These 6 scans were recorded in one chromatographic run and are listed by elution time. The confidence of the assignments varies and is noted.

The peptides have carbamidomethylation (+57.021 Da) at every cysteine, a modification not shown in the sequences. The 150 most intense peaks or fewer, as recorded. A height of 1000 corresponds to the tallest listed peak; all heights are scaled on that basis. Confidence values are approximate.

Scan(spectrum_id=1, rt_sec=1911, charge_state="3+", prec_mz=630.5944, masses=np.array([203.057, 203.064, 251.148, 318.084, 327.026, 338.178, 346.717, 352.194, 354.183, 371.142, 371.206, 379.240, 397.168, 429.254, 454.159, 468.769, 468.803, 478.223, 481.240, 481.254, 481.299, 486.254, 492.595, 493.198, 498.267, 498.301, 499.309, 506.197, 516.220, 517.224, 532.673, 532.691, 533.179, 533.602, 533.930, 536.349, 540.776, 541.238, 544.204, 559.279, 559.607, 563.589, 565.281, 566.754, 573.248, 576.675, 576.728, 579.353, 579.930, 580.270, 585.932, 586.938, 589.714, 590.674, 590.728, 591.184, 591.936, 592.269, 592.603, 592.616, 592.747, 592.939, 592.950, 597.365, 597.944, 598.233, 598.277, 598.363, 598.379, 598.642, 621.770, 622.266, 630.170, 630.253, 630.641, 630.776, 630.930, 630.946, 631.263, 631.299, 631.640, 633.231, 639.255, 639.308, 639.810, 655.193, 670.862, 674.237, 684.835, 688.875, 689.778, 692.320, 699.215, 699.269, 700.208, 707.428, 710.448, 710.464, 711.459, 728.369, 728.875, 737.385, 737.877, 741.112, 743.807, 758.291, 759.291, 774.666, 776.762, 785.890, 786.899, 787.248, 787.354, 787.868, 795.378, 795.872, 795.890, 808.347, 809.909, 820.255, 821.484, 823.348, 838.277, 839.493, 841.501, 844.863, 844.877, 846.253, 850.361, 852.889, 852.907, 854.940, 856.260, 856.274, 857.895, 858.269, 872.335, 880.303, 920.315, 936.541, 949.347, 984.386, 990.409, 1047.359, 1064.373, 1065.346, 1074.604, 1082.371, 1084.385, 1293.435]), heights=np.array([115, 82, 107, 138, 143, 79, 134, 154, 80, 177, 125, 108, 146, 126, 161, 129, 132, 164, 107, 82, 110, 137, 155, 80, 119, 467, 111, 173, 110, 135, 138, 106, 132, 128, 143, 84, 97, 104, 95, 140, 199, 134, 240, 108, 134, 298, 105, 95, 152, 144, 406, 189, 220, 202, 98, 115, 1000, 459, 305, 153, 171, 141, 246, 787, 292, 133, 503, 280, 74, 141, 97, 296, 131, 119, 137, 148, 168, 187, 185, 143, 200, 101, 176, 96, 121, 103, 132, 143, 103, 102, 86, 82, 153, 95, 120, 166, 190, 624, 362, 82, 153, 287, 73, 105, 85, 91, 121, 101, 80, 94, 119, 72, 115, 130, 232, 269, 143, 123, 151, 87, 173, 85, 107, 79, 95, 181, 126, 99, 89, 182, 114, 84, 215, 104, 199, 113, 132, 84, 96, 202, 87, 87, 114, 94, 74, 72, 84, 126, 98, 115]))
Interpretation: SDDS(ph)KSSS(ph)PELVTHLK
Match confidence: 45%
Could also be: SDDS(ph)KSS(ph)SPELVTHLK, probability 15%; SDDS(ph)KS(ph)SSPELVTHLK, probability 10%; SDDSKS(ph)SS(ph)PELVTHLK, probability 10%; something else, probability 20%
Assignments under the best match: y5 = 597.365, precursor-H3PO4^3+ M+1 = 598.277, y4 = 498.301, precursor-H3PO4^3+ = 597.944, y14-H3PO4^2+ M+1 = 795.872, y14-H3PO4^2+ = 795.378, b10^2+ = 590.674, y8 = 936.541, y6 = 710.448, y15-H3PO4^2+ = 852.889, y7-H2O = 821.484, b3 = 318.084, y6-H2O^2+ = 346.717, b11-H3PO4^2+ = 598.233, b15^2+ = 872.335, y8^2+ = 468.769, b10-H3PO4 = 1082.371, y11^2+ M+1 = 639.810, b6 = 700.208, b11 = 1293.435, y4 M+1 = 499.309, y3-H2O = 379.240, b8-H3PO4 = 856.274, y11^2+ = 639.308, y5-H2O = 579.353, b15-H3PO4^2+ = 823.348, b2 = 203.064, y7 = 839.493, b7 = 787.248

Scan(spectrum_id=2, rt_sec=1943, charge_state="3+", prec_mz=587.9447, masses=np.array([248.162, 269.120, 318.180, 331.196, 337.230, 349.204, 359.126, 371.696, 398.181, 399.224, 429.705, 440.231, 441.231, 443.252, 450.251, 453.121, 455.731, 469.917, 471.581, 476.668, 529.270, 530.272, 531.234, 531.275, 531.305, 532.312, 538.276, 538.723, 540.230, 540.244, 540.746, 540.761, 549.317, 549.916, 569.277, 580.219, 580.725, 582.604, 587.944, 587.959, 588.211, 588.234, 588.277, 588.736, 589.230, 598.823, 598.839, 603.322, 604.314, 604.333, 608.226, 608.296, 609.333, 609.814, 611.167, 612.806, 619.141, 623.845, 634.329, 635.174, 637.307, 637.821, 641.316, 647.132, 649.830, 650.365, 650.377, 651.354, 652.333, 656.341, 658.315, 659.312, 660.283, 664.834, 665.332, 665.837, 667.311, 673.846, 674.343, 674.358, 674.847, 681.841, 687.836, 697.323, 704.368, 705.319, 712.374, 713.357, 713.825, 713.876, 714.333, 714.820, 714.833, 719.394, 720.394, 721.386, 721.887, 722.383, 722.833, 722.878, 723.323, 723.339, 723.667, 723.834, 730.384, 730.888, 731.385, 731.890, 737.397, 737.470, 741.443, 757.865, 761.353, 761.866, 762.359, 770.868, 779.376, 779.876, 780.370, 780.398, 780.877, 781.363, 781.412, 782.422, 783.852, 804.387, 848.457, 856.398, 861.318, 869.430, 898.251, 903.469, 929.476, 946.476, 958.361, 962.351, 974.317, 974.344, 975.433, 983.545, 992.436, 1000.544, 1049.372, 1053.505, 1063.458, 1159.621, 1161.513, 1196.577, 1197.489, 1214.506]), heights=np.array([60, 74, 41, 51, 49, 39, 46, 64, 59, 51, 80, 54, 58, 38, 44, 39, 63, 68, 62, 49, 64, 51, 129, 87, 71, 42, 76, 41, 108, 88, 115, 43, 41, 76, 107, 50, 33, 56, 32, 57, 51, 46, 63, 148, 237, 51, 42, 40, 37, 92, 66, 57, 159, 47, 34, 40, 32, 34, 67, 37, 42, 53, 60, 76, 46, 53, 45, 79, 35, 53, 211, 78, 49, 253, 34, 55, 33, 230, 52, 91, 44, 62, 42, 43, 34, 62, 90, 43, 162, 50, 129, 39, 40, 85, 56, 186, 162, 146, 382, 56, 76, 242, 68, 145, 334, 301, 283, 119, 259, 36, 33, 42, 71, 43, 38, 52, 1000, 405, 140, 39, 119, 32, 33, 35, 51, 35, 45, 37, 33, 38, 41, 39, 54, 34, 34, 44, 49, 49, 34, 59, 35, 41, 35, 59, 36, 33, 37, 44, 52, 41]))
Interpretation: GFLERPSS(ph)ASTVTTTK
Match confidence: 50%
Could also be: GFLERPS(ph)SASTVTTTK, probability 50%
Assignments under the best match: y14^2+ = 779.376, y14^2+ M+1 = 779.876, y13^2+ = 722.833, y14-H3PO4^2+ = 730.384, y14-H3PO4^2+ M+1 = 730.888, y14-H3PO4^2+ M+2 = 731.385, y7 = 737.397, y13^2+ M+1 = 723.339, y13-H3PO4^2+ = 673.846, y12^2+ = 658.315, y13-H2O^2+ = 713.825, y12-H3PO4^2+ = 609.333, y13-H2O^2+ M+1 = 714.333, y14-H3PO4^2+ M+3 = 731.890, y11-H3PO4^2+ = 531.275, y7-H2O = 719.394, y5-H2O = 531.305, y2 = 248.162, y7-H2O M+1 = 720.394, y13-H3PO4^2+ M+1 = 674.343, y14-NH3^2+ = 770.868, y3-H2O = 331.196, y6 = 650.377, y4 = 450.251, y13-H3PO4^2+ M+2 = 674.847, y5-H2O M+1 = 532.312, y5 = 549.317, b3 = 318.180, b5 = 603.322, y13-H2O^2+ M+2 = 714.833, y3 = 349.204, y9 = 975.433

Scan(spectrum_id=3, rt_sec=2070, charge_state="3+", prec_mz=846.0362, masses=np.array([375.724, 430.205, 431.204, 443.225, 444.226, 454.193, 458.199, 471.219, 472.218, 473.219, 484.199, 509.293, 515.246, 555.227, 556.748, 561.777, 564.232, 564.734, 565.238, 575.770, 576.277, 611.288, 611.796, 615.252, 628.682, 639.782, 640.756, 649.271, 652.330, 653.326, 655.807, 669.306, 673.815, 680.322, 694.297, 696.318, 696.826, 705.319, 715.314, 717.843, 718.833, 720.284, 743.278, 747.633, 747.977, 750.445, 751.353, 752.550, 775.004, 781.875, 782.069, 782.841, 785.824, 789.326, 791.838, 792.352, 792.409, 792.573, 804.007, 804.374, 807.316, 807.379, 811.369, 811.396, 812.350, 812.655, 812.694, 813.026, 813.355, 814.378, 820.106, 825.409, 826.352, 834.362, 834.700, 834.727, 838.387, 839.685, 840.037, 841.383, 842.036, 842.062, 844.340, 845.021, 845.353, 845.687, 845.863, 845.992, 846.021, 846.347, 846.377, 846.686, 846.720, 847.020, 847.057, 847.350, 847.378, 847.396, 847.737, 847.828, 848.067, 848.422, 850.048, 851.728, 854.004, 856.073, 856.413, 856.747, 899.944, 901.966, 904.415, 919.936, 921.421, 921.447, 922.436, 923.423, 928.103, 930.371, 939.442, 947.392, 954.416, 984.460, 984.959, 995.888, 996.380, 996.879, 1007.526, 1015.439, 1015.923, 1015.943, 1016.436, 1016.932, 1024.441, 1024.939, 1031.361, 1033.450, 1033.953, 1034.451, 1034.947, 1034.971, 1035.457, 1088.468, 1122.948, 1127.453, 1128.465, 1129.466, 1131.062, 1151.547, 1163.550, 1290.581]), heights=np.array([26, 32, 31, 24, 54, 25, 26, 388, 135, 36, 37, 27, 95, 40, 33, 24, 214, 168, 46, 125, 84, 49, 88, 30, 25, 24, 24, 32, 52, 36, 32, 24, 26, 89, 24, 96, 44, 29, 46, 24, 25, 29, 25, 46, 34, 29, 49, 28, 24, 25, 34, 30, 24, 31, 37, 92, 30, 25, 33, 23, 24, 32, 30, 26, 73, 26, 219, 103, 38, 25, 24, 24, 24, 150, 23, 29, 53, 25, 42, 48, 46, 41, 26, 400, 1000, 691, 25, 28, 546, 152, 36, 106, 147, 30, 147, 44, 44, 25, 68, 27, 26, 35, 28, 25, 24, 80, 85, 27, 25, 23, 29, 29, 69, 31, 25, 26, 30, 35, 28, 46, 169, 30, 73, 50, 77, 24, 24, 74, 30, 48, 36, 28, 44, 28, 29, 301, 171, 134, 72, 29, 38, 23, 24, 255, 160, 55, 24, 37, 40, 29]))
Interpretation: AGDNIPEEQPVASTPTT(ph)VSDGENK
Match confidence: 30%
Could also be: AGDNIPEEQPVASTPT(ph)TVSDGENK, probability 20%; AGDNIPEEQPVASTPTTVS(ph)DGENK, probability 10%; something else, probability 40%
Assignments under the best match: b5 = 471.219, y19^2+ = 1033.450, y10 = 1127.453, y10^2+ = 564.232, y19^2+ M+1 = 1033.953, b9 = 954.416, y10^2+ M+1 = 564.734, y10 M+1 = 1128.465, b5 M+1 = 472.218, y19^2+ M+2 = 1034.451, y10-H3PO4^2+ = 515.246, int. PEEQPV = 680.322, y19^2+ M+3 = 1034.947, y10 M+2 = 1129.466, y10^2+ M+2 = 565.238, y19-H2O^2+ = 1024.441, precursor-H2O^3+ = 840.037, y10-H2O^2+ = 555.227, y15^2+ = 791.838, int. PEEQ = 484.199, b5 M+2 = 473.219, y6 = 649.271, y15-H2O^2+ = 782.841, y19-H3PO4^2+ = 984.460, b13-H2O = 1290.581, y19-H2O^2+ M+1 = 1024.939, b5-NH3 = 454.193, a5 = 443.225, b8 = 826.352

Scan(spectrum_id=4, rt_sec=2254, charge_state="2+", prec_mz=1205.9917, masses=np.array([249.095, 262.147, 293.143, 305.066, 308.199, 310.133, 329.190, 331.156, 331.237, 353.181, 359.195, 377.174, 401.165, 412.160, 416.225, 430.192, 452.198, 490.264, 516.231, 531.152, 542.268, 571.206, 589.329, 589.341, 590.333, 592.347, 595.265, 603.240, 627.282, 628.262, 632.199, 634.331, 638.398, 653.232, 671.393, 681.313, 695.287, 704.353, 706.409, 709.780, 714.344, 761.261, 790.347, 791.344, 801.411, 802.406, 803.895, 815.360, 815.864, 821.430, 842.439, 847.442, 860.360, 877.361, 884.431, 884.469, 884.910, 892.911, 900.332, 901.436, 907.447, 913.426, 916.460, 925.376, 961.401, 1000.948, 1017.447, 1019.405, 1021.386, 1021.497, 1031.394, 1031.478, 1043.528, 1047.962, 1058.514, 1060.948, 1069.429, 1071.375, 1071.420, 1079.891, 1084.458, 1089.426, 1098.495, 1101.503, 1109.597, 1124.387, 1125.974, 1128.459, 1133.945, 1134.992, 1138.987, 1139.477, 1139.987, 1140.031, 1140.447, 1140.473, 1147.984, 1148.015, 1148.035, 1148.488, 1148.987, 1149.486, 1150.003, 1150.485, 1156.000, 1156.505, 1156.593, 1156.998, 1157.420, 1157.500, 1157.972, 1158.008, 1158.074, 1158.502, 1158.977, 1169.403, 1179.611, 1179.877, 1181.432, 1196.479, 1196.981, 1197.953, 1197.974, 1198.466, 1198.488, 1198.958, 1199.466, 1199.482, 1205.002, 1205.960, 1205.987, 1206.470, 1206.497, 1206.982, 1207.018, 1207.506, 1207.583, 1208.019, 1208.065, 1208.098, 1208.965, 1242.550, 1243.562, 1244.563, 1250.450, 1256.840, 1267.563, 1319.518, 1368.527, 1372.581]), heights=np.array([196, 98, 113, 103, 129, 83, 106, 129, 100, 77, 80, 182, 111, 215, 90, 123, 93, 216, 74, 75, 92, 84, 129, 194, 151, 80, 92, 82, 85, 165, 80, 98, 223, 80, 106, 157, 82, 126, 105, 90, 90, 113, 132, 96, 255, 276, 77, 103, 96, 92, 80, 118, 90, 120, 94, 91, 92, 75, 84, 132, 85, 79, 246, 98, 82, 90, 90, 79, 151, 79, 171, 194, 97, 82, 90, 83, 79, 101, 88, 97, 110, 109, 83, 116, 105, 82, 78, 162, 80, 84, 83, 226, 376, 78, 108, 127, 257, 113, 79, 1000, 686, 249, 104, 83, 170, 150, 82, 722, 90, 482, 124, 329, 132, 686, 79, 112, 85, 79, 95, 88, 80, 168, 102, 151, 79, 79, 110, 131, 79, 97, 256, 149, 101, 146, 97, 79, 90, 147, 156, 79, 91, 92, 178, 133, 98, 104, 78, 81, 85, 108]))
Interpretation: QHYLS(ph)SEDEPDDNPDVLDSR
Match confidence: 65%
Could also be: QHYLSS(ph)EDEPDDNPDVLDSR, probability 25%
Assignments under the best match: precursor-H3PO4^2+ = 1156.998, precursor-H3PO4^2+ M+3 = 1158.502, precursor-H3PO4^2+ M+1 = 1157.500, precursor-H3PO4^2+ M+2 = 1158.008, y7 = 801.411, y4 = 490.264, b3-NH3 = 412.160, b2-NH3 = 249.095, y3 = 377.174, y10-NH3 = 1128.459, y5 = 589.329, y6 = 704.353, b9 = 1169.403, y2 = 262.147, b4 = 542.268, y11 = 1242.550, b9-H3PO4 = 1071.420

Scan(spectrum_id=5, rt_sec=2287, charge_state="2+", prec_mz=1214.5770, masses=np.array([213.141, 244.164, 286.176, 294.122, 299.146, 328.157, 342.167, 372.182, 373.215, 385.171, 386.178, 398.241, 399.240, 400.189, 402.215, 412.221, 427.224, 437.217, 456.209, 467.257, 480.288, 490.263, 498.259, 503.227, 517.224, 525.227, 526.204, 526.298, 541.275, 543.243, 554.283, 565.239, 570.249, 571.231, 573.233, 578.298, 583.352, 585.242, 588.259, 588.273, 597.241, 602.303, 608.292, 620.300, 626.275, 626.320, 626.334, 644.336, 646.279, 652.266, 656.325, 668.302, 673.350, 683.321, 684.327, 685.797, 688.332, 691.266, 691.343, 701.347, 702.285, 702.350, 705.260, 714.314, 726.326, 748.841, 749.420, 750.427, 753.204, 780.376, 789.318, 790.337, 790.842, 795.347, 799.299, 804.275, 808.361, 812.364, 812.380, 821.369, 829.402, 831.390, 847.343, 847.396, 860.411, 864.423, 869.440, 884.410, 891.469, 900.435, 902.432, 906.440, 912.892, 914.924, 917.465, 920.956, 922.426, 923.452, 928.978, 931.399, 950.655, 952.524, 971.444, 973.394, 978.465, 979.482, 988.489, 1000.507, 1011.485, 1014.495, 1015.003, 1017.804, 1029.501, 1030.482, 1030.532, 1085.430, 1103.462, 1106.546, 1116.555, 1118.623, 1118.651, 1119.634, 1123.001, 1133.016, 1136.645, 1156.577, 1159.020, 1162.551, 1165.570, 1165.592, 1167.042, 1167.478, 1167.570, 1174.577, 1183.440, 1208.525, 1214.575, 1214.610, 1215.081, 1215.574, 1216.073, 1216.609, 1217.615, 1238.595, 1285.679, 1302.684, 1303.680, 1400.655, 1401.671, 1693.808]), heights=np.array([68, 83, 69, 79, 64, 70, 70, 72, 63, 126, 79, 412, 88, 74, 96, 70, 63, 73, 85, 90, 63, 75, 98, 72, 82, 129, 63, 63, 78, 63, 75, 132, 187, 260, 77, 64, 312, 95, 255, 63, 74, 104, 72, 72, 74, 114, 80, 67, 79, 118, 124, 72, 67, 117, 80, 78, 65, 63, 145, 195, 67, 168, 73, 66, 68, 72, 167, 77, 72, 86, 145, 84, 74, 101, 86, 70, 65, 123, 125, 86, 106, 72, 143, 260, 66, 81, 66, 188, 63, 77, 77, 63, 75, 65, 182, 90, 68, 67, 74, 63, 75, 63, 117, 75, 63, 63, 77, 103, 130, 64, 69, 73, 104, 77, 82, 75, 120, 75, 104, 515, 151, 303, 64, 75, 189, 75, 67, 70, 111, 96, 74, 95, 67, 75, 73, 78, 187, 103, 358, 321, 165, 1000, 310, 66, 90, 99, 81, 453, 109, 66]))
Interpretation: SESVANLQAQPSLNSIHSS(ph)PGPK
Match confidence: 98%
Assignments: y13 = 1400.655, y4 = 398.241, precursor^2+ M+1 = 1215.081, precursor^2+ M+2 = 1215.574, b6-NH3 = 571.231, b6 = 588.259, b7 = 701.347, y8-H2O = 884.410, b6-H2O = 570.249, precursor^2+ = 1214.575, b7 M+1 = 702.350, precursor^2+ M+3 = 1216.073, y7-H3PO4 = 691.343, y7 = 789.318, y5 = 565.239, b10-NH3 = 1011.485, b4-H2O = 385.171, b8-NH3 = 812.380, y6 = 652.266, y9-H2O = 971.444, b8 = 829.402, y13-H3PO4 = 1302.684, precursor-H3PO4^2+ = 1165.592, y5-H3PO4 = 467.257, y17^2+ = 920.956, b5-H2O = 456.209, y2 = 244.164, y16^2+ = 864.423, y13-H3PO4 M+1 = 1303.680, b9 = 900.435, y6-H3PO4 = 554.283, y21^2+ = 1106.546, b22-NH3^2+ = 1133.016, y18-H3PO4^2+ = 928.978, int. PSLN = 412.221, y22-NH3^2+ = 1162.551, a7 = 673.350, b18-H2O^2+ = 923.452, y9-H3PO4 = 891.469

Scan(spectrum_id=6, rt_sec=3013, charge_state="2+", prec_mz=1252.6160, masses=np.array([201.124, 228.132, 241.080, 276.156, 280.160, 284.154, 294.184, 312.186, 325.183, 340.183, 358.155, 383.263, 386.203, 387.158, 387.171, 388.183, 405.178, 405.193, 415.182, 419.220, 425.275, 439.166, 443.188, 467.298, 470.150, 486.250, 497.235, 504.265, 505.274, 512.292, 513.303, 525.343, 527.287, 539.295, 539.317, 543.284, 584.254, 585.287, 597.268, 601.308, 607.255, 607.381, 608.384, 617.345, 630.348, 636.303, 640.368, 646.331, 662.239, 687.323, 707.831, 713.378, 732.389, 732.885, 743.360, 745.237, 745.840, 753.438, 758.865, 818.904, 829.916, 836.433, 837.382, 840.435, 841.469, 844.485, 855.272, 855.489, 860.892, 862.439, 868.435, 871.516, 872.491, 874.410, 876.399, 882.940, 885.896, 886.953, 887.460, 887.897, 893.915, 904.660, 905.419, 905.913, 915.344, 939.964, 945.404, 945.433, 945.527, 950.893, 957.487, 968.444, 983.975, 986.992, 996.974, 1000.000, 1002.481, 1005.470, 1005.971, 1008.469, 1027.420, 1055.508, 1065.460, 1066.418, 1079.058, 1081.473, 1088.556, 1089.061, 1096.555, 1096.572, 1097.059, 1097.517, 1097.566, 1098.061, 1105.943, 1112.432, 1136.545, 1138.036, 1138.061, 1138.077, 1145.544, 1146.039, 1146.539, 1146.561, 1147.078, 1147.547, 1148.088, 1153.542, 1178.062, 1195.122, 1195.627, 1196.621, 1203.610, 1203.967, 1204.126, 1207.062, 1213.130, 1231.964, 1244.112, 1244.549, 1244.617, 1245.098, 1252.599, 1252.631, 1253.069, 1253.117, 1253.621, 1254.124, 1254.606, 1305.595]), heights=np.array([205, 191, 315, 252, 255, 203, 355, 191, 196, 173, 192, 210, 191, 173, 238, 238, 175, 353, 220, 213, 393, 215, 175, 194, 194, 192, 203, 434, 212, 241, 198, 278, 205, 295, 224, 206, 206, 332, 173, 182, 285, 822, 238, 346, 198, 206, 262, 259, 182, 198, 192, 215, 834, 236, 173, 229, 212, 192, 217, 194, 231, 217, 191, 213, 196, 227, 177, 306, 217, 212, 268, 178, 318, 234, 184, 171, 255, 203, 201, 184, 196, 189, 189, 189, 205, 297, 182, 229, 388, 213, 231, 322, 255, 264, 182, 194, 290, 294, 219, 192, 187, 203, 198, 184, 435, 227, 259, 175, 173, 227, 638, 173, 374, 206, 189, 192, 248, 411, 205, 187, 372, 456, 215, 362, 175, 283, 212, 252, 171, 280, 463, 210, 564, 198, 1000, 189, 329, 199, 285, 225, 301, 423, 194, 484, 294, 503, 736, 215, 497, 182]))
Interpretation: ITPLSLQTQGSS(ph)HETLNIVEEK
Match confidence: 50%
Could also be: ITPLSLQTQGS(ph)SHETLNIVEEK, probability 35%; something else, probability 15%
Assignments under the best match: b6-H2O = 607.381, precursor-H3PO4^2+ = 1203.610, b12-H3PO4 = 1195.627, y20^2+ M+1 = 1146.039, y4 = 504.265, b4 = 425.275, y8 = 945.527, y20^2+ = 1145.544, b3-H2O = 294.184, y3 = 405.193, y5 = 617.345, precursor-NH3^2+ M+1 = 1244.617, precursor-NH3^2+ = 1244.112, int. PLSLQT = 640.368, y2 = 276.156, y20-H2O^2+ = 1136.545, b6-H2O M+1 = 608.384, y7 = 844.485, y20-H3PO4^2+ = 1096.572, int. PLSLQ = 539.317, y6-H2O = 713.378, y20^2+ M+2 = 1146.539, b12-H3PO4 M+1 = 1196.621, y4-H2O = 486.250, b7 = 753.438, b3 = 312.186, y15^2+ = 876.399, y17^2+ = 996.974, y21-H3PO4^2+ = 1147.078

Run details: Derived from Homo sapiens. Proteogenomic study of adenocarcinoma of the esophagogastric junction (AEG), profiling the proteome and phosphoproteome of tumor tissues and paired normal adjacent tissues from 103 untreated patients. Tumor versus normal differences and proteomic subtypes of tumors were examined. Digest: trypsin. Instrument | autoflex.